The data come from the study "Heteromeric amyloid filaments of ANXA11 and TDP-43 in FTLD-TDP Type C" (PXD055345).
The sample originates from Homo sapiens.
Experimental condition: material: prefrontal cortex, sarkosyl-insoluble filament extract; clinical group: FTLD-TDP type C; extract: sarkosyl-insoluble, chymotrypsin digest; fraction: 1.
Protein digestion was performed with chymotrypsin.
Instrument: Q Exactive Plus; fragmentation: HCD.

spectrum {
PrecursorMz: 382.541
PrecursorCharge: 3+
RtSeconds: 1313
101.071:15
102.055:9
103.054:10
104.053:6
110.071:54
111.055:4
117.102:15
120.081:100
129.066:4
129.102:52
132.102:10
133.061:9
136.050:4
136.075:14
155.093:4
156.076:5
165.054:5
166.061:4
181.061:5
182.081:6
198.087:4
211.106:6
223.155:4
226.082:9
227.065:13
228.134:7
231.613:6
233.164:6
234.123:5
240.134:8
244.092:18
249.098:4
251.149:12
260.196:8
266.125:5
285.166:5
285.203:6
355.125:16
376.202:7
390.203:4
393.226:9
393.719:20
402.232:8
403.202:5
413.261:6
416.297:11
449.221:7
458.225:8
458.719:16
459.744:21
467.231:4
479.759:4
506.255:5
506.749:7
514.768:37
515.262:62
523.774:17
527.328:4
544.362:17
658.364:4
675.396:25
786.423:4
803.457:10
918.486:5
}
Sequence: VQDQMQRKL
Probability: 99%
Could also be: -
PTMs: none | Elemental formula: C47H84N16O15S | Monoisotopic mass: 1144.6023 Da | Backbone bonds with an ion: 8 of 8 | Protein match: NudC domain-containing protein 2 (NUDCD2, Q8WVJ2) | Taxon: Homo sapiens | Stretches of unproven order: none
Interpreted peaks: y1 +L 132.102, y2 +K 260.196, y3 +R 416.297, y4 +Q 544.362, y5 +M 675.396, y6 +Q 803.457, y6²⁺ 402.232, y7 +D 918.486, y7²⁺ 459.744, y8²⁺ +Q 523.774, b2 +VQ 228.134, y4-NH3 527.328, y5-NH3 658.364, y6-NH3 786.423, y6-NH3²⁺ 393.719, y8-H2O²⁺ 514.768, y8-NH3²⁺ 515.262, b2-NH3 211.106, internal QRK 413.261, imm(Q) 101.071, imm(M) 104.053